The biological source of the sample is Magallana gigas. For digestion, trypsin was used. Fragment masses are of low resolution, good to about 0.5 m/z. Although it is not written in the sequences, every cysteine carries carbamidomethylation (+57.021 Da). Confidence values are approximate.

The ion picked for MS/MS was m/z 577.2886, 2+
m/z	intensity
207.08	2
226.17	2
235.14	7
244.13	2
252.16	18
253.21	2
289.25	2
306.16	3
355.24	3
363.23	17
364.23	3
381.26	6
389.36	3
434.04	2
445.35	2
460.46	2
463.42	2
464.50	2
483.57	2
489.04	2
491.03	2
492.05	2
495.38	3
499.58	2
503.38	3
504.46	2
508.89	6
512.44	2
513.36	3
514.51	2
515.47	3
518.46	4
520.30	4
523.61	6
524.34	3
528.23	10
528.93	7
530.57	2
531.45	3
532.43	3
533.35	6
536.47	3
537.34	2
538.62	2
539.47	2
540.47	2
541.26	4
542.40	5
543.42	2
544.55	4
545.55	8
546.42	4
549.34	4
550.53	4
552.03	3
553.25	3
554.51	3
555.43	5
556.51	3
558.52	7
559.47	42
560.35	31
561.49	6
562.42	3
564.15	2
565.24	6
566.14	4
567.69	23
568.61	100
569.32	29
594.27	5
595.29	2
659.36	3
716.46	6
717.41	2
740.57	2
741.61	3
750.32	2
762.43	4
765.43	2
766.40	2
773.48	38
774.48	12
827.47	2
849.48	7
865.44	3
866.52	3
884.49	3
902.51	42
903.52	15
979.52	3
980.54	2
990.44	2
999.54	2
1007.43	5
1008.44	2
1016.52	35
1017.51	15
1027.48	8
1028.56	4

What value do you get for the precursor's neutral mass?
1152.563 Da, the result of (m/z minus 1.00728) times 2.

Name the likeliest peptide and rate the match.
HNEGGVGNTLR
Confidence in the match: 0.99

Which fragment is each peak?
389.36  y3+
503.38  y4+
560.35  y5+
659.36  y6+
716.46  y7+
773.48  y8+
902.51  y9+
1016.52  y10+
252.16  b2+
381.26  b3+
495.38  b5+
594.27  b6+
979.52  b10+
542.40  y5-H2O+
884.49  y9-H2O+
999.54  y10-NH3+
235.14  b2-NH3+
363.23  b3-H2O+
849.48  b9-NH3+
568.61  precursor-H2O++
561.49  y5+ M+1
595.29  b6+ M+1
717.41  y7+ M+1
774.48  y8+ M+1
903.52  y9+ M+1
980.54  b10+ M+1
1017.51  y10+ M+1

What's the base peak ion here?
It is precursor-H2O++ at m/z 568.61: the whole peptide after loss of water.

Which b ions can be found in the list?
b2, b3, b5, b6 and b10.

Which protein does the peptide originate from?
FERM domain-containing protein 8 (CGI_10013978, K1QL55), residues 425 to 435; number of other genes with the same peptide: 1.